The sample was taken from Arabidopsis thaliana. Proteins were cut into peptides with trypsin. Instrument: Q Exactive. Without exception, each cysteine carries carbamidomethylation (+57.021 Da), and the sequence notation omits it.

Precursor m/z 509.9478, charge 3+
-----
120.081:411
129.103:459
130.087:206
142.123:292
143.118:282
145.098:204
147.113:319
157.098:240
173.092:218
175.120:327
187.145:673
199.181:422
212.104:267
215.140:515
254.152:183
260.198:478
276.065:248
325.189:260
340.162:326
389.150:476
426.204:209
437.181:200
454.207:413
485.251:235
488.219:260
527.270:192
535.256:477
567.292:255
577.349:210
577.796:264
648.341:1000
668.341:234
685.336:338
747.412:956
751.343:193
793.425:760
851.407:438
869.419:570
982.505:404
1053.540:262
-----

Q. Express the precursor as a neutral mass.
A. The calculation (m/z − 1.00728) × 3 returns 1526.822 Da.

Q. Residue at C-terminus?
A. Lysine (K)

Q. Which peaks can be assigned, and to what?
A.
* 147.113 = y1
* 260.198 = y2
* 535.256 = y4
* 648.341 = y5
* 747.412 = y6
* 215.140 = b2
* 668.341 = b6
* 129.103 = y1-H2O
* 130.087 = y1-NH3
* 187.145 = a2
* 340.162 = internal PNQ
* 389.150 = internal LCD
* 454.207 = internal PNQN
* 488.219 = internal VLCD
* 567.292 = internal PNQNI

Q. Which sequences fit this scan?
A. {"ITPNQNIVLCDIK": "99%"}

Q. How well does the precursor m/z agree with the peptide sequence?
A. The deviation from the calculated m/z of 509.9448 is +5.8 ppm.